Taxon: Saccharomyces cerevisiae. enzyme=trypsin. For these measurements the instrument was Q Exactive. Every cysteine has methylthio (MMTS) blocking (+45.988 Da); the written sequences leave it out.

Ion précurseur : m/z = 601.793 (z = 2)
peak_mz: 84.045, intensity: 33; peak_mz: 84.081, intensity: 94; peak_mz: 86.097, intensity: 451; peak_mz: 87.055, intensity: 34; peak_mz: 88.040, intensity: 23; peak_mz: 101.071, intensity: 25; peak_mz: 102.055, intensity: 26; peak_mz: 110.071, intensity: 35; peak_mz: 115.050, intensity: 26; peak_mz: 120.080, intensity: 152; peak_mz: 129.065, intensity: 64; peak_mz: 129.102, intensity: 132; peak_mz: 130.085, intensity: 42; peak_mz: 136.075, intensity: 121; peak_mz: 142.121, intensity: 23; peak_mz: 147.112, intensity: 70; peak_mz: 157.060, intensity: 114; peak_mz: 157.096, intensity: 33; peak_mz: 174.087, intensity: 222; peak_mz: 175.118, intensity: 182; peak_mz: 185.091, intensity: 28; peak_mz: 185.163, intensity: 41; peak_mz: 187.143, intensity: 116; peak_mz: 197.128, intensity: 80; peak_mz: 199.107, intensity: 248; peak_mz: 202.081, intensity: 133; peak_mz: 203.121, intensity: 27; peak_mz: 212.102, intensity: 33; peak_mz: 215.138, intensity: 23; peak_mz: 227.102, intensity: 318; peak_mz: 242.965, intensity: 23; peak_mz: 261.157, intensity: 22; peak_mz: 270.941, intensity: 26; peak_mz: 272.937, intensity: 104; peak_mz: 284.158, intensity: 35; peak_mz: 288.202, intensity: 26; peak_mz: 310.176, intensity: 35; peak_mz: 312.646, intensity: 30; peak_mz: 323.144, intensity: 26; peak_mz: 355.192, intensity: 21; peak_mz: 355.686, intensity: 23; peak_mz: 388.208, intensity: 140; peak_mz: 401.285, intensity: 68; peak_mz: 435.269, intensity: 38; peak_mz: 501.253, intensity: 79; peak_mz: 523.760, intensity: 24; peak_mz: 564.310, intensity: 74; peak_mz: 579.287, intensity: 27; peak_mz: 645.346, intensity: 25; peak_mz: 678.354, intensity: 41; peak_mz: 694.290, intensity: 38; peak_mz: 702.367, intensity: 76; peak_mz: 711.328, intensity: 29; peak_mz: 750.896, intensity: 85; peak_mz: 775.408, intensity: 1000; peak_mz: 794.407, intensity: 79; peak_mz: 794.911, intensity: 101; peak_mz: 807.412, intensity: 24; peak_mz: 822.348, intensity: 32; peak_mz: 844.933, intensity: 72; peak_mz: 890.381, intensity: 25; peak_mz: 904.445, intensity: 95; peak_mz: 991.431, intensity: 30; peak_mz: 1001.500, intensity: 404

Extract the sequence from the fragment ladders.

Precursor at m/z 601.793 and 2+, hence neutral mass 1201.571 Da.

The y series goes from the C-terminus, and its starting value is water plus a proton (19.018):
y1 175.118: +156.100 = R
y2 288.202: +113.084 = L/I
y3 435.269: +147.067 = F
y4 564.310: +129.041 = E
y5 678.354: +114.044 = N
y6 775.408: +97.054 = P
y7 904.445: +129.037 = E
y8 1001.500: +97.055 = P
Final y -> MH+: 201.08 = possibly N + S

The steps fix (201.08 Da)PEPNEFLR, where a mass stands for residues that they leave open. L stands for leucine or isoleucine, which have the same mass.

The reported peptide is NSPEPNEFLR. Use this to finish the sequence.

The gap of 201.08 is NS, calculated 201.075.
Its calculated mass is 1201.573 Da, and the precursor gives 1201.571.

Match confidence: 99%
Fragment ions:
175.118 y1
288.202 y2
435.269 y3
564.310 y4
678.354 y5
775.408 y6
388.208 y6++
904.445 y7
1001.500 y8
501.253 y8++
202.081 b2
87.055 a1
174.087 a2
157.096 int. SP-CO
185.091 int. SP
199.107 int. PE-CO
212.102 int. PN
227.102 int. PE
261.157 int. FL
84.045 imm. E-H2O
86.097 imm. L/I
102.055 imm. E
120.080 imm. F